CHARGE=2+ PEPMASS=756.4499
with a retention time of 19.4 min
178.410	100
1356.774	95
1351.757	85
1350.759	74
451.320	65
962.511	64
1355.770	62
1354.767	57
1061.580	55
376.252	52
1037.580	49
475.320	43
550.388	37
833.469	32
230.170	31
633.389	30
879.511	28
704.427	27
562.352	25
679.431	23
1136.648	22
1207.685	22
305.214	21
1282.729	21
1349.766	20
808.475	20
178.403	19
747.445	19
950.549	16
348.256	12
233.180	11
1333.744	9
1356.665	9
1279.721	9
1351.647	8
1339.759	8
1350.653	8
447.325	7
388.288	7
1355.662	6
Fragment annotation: {"y1": 451.320, "y2": 550.388, "y3": 679.431, "y4": 808.475, "y5": 879.511, "y6": 950.549, "y7": 1037.580, "y8": 1136.648, "b1": 376.252, "b2": 475.320, "b3": 562.352, "b4": 633.389, "b5": 704.427, "b6": 833.469, "b7": 962.511, "b8": 1061.580, "a1": 348.256, "a2": 447.325, "prec-H2O++": 747.445, "intact tag": 305.214}
First choice: [+304.2071]-AVSAAEEVK[+304.2071]
Certainty: 99%
Also possible: none
Chemical formula: C54[13C]14H116N12[15N]4O21 | Calculated monoisotopic mass: 1510.8852 Da | Matched intensity: 50% | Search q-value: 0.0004 | Organism: Homo sapiens

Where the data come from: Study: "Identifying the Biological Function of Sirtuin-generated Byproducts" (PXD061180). Species: Homo sapiens. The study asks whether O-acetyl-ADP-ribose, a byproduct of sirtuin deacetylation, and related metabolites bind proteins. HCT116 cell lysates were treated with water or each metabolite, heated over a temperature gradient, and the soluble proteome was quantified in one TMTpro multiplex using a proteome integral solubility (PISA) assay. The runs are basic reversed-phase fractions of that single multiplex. Sample details: strain: HCT116; material: cell lysate; extract: soluble fraction after 48-58 °C heat gradient; multiplexed treatments: water control, O-acetyl-ADP-ribose, ADP-ribose, nicotinamide, NAD, AMP (1 mM each). The digestion used trypsin. The spectra come from Orbitrap Fusion Lumos, and fragmentation was by HCD.